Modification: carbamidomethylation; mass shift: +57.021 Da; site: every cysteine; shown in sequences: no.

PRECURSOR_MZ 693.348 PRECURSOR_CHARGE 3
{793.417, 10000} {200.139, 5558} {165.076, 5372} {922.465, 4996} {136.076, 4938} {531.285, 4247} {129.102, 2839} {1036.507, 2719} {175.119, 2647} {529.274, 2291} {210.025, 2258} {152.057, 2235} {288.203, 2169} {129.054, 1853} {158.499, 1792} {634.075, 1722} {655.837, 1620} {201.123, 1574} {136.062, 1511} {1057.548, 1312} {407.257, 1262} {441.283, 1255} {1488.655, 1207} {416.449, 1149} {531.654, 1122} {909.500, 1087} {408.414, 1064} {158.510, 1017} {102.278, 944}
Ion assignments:
ion	m/z
y1 +R	175.119
y2 +I	288.203
y4 +NE	531.285
y6 +VY	793.417
y7 +E	922.465
y8 +N	1036.507
b2 +AK	200.139
b4 +QI	441.283
immonium Y	136.076
Call: AKQIAMGVDGANEVYNEIR - 90%
Modifications: none; Intensity explained: 52%; Precursor neutral mass: 2077.022 Da; Order taken from the database: A1-K2, Q3-I4, A5-A11, V14-Y15, N16-E17

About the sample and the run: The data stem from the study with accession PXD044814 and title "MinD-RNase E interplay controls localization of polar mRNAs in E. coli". Organism: Escherichia coli. Proteins were cut into peptides with trypsin. The instrument was Q Exactive Plus. Charge deconvolution was applied to those fragments whose charge was readable.